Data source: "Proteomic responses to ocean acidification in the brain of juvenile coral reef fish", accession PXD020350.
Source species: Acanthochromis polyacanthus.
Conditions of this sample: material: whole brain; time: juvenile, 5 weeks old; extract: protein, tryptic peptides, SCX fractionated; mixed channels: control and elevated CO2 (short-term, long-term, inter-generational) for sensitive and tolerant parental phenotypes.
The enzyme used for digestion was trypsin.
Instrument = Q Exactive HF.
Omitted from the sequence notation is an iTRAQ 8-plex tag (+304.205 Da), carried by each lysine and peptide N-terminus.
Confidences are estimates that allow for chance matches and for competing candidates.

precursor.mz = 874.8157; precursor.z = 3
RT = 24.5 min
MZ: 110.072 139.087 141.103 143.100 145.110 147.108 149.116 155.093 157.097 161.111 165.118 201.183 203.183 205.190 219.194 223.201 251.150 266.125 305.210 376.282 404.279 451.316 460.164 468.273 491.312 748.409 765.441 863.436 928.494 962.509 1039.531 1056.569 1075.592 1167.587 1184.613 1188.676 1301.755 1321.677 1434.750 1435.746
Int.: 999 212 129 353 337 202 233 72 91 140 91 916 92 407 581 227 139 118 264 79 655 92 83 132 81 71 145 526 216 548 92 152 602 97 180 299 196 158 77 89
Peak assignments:
765.441	y4
928.494	y5 +Y
1056.569	y6 +Q
1184.613	y7 +Q
1321.677	y8 +H
1434.750	y9 +L
404.279	b1 +V
491.312	b2 +S
748.409	b4 +QE
863.436	b5 +D
962.509	b6 +V
1075.592	b7 +L
1188.676	b8 +I
1301.755	b9 +L
1039.531	y6-NH3
1167.587	y7-NH3
376.282	a1
251.150	internal LH
266.125	internal HQ
460.164	internal SQED
110.072	imm H
305.210	cleaved tag
1435.746	y9 isotope
Best candidate: VSQEDVLILHQQYKDQA (very strong, 99%)
Elemental formula: C102[13C]14H188N30[15N]2O36; Precursor mass error: -0.8 ppm; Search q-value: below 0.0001; Source protein: Proteasome subunit beta (A0A3Q1GFC5); Location: 277-293; Measured neutral mass: 2621.425 Da; Residues the ladder does not order: Q3-E4, K14-A17